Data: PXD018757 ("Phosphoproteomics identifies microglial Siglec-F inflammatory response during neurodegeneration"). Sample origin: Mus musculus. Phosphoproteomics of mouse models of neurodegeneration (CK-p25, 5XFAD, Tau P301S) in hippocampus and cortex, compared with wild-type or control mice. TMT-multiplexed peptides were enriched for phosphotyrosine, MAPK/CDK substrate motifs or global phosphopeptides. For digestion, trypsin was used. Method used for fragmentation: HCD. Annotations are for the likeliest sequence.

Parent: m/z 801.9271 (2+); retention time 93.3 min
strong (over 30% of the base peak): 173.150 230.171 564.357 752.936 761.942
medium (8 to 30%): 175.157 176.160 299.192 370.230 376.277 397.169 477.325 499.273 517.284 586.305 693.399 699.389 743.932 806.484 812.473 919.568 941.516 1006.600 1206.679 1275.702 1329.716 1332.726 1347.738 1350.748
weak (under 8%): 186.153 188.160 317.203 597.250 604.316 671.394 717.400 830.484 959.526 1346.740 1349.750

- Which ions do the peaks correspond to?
  y1 +K(tmt) 376.277 | y2 +T 477.325 | y3 +S 564.357 | y4 +E 693.399 | y5 +L 806.484 | y6 +L 919.568 | y7 +S 1006.600 | y9 +AE 1206.679 | b1 +(tmt)-S(ph) 397.169 | b3 +AE 597.250 | b2-H3PO4 370.230 | b3-H3PO4 499.273 | b4-H3PO4 586.305 | b5-H3PO4 699.389 | b6-H3PO4 812.473 | b7-H3PO4 941.516 | precursor-H3PO4^2+ 752.936 | cleaved tag 230.171

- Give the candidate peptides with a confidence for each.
  (tmt)-S(ph)AESLLESTK(tmt) (secure, 99%)

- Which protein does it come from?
  Sorbin and SH3 domain-containing protein 1 (Sorbs1, Q62417), residues 722 to 731.

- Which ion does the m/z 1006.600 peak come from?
  The signal at m/z 1006.600 corresponds to y7, namely the last 7 residues (SLLESTK), charge 1+.

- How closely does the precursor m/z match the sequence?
  theoretical_mz=801.9232; error=+4.8 ppm.